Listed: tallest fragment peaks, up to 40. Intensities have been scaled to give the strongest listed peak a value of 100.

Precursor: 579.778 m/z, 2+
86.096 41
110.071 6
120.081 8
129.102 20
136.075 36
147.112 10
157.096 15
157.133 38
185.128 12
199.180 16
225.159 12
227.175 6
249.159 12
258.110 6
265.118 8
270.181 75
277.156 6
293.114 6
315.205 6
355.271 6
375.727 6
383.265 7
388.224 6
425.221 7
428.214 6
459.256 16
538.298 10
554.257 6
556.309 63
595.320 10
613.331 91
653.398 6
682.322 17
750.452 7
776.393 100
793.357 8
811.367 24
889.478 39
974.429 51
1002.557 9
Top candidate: ALYEQEFMK
Est. probability: 0.99
PTMs: none
Calculated mass: 1157.5427 Da
Explained intensity: 33%
Source protein: Alternative splicing type 3 and, putative (TGME49_210980, A0A125YRL4)
Observed mass: 1157.541 Da
Residues whose order the peaks leave open: A1-L2, F7-M8
Fragment ions: y(7) (974.429) | imm L/I (86.096) | a(2) (157.133) | imm Y (136.075) | y(6) (811.367) | y(1)-18 (129.102) | y(5) (682.322) | b(2) (185.128) | y(1) (147.112) | y(6)-18 (793.357) | imm F (120.081) | y(3) (425.221) | y(4) (554.257)

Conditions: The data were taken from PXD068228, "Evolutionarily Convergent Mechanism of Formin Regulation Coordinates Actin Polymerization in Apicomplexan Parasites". The specimen is from Toxoplasma gondii ME49. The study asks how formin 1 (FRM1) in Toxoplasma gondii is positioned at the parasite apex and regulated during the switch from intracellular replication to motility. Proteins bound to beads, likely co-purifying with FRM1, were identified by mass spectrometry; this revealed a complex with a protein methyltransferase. Sample conditions: strain: ME49; extract: in-gel tryptic digest. Proteolysis was carried out with trypsin. MS instrument: Orbitrap Eclipse.